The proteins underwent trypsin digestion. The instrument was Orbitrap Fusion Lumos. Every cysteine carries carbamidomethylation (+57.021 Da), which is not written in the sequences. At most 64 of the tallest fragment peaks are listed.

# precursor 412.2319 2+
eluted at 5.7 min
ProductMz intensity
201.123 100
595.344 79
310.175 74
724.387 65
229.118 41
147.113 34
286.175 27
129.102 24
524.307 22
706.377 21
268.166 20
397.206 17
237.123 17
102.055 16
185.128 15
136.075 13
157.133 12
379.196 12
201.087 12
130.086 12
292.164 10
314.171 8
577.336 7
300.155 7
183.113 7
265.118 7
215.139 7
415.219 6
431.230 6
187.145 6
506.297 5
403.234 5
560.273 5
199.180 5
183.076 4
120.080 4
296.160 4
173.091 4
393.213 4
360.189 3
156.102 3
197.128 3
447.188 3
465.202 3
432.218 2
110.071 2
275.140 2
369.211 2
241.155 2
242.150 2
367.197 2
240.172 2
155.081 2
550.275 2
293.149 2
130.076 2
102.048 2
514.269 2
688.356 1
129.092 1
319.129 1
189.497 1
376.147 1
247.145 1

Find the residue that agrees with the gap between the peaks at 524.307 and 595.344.
The spacing comes out at 71.037. That corresponds to alanine (A), residue mass 71.037.

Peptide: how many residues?
Residue count: 7.

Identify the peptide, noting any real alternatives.
VEALTYK
Confidence: 98%

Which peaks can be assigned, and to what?
102.055: immonium E; 129.102: y1-H2O; 130.086: y1-NH3; 136.075: immonium Y; 147.113: y1; 157.133: AL-CO internal; 173.091: EA-CO internal; 183.076: EA-H2O internal; 185.128: AL internal; 187.145: LT-CO internal; 197.128: LT-H2O internal; 201.087: EA internal; 201.123: a2; 215.139: LT internal; 229.118: b2; 237.123: TY-CO internal; 265.118: TY internal; 268.166: ALT-H2O internal; 286.175: ALT internal; 292.164: y2-H2O; 293.149: y2-NH3; 296.160: EAL-H2O internal; 300.155: b3; 310.175: y2; 314.171: EAL internal; 393.213: y3-H2O; 415.219: EALT internal; 506.297: y4-H2O; 524.307: y4; 577.336: y5-H2O; 595.344: y5; 706.377: y6-H2O; 724.387: y6

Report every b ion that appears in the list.
b2 and b3.

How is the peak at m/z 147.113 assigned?
The m/z 147.113 peak is y1, meaning the last residue (K), charge 1+.

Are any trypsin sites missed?
Zero missed sites.

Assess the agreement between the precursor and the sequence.
m/z calculated: 412.2316. Resulting error: +0.6 ppm.